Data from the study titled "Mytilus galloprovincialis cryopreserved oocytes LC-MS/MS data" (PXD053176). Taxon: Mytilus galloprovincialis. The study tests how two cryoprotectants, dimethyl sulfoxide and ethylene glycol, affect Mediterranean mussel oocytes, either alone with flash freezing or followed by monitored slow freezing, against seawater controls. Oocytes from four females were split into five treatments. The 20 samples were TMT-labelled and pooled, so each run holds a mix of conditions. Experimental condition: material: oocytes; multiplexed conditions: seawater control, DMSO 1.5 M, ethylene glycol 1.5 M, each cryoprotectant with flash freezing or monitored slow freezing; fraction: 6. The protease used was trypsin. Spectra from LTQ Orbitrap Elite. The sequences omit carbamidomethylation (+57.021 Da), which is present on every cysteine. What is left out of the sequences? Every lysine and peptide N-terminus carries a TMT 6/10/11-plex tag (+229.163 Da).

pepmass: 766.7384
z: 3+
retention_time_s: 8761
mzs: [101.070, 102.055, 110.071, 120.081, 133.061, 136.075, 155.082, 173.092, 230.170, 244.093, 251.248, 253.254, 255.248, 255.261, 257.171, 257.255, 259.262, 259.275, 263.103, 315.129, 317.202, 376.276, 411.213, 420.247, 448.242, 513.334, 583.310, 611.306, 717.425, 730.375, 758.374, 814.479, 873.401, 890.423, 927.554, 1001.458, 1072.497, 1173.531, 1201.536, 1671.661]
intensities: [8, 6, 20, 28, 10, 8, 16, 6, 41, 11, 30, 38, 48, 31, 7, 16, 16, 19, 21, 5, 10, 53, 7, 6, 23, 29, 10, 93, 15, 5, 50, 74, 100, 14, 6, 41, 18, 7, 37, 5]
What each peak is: y1 +K (376.276) | y2 +H (513.334) | y2²⁺ (257.171) | y4 +GF (717.425) | y5 +P (814.479) | y6 +L (927.554) | b1 +S (317.202) | b2 +M (448.242) | b3 +Y (611.306) | b4 +F (758.374) | b5 +D (873.401) | b6 +Q (1001.458) | b7 +A (1072.497) | b8 +E (1201.536) | a2 (420.247) | a3 (583.310) | a4 (730.375) | int. PG (155.082) | int. DQ (244.093) | int. FD (263.103) | int. DQA (315.129) | immonium Q (101.070) | immonium E (102.055) | immonium H (110.071) | immonium F (120.081) | immonium Y (136.075) | tag ion (230.170)
Best hit: SMYFDQAEVALPGFHK
Assignment confidence: very high, 99%
Elemental formula: C101[13C]8H162N22[15N]2O28S | Calculated monoisotopic mass: 2297.1920 Da | Share of listed intensity explained: 75% | Bonds covered: 13 of 15 | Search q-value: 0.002 | From protein: Ferritin (MGAL_10B013993, A0A8B6GD66)